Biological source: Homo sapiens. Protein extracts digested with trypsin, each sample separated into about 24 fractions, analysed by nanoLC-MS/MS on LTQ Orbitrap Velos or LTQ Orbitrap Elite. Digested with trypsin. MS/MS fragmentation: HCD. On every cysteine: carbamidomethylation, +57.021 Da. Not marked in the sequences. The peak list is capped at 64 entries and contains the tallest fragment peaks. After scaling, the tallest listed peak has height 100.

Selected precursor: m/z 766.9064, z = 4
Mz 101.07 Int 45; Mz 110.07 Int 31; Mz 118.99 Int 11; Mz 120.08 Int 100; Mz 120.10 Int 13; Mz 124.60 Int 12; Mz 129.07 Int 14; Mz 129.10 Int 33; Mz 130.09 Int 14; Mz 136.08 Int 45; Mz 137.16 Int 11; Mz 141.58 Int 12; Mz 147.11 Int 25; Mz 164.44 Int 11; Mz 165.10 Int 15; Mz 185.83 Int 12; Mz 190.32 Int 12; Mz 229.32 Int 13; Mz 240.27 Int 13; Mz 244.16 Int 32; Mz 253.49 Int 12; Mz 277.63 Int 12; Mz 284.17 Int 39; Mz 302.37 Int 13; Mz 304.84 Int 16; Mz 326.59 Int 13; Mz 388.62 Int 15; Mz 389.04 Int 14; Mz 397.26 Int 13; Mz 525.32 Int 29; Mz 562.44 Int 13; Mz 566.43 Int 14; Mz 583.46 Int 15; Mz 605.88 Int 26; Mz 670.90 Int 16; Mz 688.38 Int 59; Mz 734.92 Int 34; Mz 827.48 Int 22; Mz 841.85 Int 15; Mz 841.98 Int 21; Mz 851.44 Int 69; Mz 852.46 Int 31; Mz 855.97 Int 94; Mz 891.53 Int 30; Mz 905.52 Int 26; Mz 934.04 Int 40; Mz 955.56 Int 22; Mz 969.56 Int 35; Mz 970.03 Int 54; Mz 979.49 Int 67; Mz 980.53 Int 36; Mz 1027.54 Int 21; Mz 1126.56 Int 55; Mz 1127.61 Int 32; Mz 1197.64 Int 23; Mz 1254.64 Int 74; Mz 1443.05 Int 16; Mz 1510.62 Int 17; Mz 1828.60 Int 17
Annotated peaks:
- imm. Q, 101.07
- imm. H, 110.07
- imm. F, 120.08
- GA internal, 129.07
- y1-18, 129.10
- y1-17, 130.09
- imm. Y, 136.08
- y1, 147.11
- y2, 284.17
- y3, 397.26
- y4, 525.32
- b10(2+), 605.88
- y5, 688.38
- b12(2+), 734.92
- b14(2+), 827.48
- y6, 851.44
- b15(2+), 855.97
- b16(2+), 905.52
- y7, 979.49
- y8, 1126.56
- y10, 1254.64
Peptide call: RTLRLVLWTAEEQGGVGAFQYYQLHK via the M+1 peak, 45%; RTLRLVLWTAEEQ(deam)GGVGAFQYYQLHK, 45%
The 1 Da shift has two readings: isotope or deamidation.
From protein: Carboxypeptidase Q (CPQ, Q9Y646); Protein's organism: Homo sapiens